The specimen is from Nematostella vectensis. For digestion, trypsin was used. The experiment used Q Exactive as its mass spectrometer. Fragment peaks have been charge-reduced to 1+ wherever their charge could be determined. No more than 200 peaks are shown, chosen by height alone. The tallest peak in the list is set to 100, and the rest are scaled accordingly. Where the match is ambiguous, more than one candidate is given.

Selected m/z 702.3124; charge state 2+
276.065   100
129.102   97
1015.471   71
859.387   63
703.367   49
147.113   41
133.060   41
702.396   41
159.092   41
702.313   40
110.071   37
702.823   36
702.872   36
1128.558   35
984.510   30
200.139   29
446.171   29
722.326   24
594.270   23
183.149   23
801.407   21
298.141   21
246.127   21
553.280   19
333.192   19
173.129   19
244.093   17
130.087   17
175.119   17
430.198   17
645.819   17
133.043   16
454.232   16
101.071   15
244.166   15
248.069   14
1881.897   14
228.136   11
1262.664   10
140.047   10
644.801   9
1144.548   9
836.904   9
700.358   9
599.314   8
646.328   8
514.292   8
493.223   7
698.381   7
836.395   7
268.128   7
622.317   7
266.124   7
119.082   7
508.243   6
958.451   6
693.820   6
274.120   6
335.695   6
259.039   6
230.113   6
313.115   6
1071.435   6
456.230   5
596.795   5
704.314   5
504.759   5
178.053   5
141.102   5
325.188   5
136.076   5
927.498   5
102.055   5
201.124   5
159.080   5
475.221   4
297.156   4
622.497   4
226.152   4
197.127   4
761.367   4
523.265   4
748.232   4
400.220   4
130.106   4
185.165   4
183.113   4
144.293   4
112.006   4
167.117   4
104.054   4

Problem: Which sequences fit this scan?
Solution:
1) DC[Carbamidomethyl]IGVHQTC[Carbamidomethyl]WK [99%]

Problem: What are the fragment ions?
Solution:
- b2, 276.065
- y1-H2O, 129.102
- y8, 1015.471
- y6, 859.387
- y1, 147.113
- immonium W, 159.092
- prec(2+), 702.313
- immonium H, 110.071
- y9, 1128.558
- b4, 446.171
- y5, 722.326
- y4, 594.270
- internal-C[Carbamidomethyl]I-CO, 246.127
- y2, 333.192
- y1-NH3, 130.087
- y6(2+), 430.198
- immonium C(cam), 133.043
- immonium Q, 101.071
- a2, 248.069
- y10(2+), 644.801
- y3, 493.223
- internal-HQ, 266.124
- y8(2+), 508.243
- y7, 958.451
- internal-C[Carbamidomethyl]I, 274.120
- internal-QT, 230.113
- b9, 1071.435
- y5-H2O, 704.314
- y1-H2O isotope, 130.106

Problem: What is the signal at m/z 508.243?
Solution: m/z 508.243 = y8(2+); the last 8 residues (GVHQTCWK), charge 2+.